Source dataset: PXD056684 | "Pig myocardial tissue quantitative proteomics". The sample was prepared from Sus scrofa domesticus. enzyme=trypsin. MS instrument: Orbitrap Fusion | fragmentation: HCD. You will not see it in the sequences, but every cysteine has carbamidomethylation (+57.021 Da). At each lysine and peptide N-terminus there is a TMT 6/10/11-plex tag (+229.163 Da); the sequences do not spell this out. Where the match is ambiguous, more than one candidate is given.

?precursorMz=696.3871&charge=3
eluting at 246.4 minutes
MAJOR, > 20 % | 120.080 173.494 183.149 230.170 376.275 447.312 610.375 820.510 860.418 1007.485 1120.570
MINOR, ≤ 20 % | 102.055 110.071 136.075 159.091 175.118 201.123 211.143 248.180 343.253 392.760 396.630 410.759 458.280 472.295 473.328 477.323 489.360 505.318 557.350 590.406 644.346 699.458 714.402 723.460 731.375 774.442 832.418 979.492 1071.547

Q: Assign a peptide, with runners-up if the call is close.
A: LEGDSEFLFPLYAK
Posterior probability: 99%

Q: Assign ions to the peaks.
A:
m/z 376.275: y1
m/z 447.312: y2
m/z 610.375: y3
m/z 723.460: y4
m/z 820.510: y5
m/z 410.759: y5++
m/z 343.253: b1
m/z 472.295: b2
m/z 644.346: b4
m/z 731.375: b5
m/z 860.418: b6
m/z 1007.485: b7
m/z 1120.570: b8
m/z 832.418: a6
m/z 979.492: a7
m/z 183.149: internal PL-CO
m/z 211.143: internal PL
m/z 102.055: immonium E
m/z 120.080: immonium F
m/z 136.075: immonium Y
m/z 230.170: intact tag

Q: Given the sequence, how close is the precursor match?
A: Computed m/z 696.3870, giving +0.1 ppm error.

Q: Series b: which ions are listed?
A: b1, b2, b4, b5, b6, b7 and b8.

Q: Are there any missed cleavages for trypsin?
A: The peptide contains none.

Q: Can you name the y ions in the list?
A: y1, y2, y3, y4 and y5.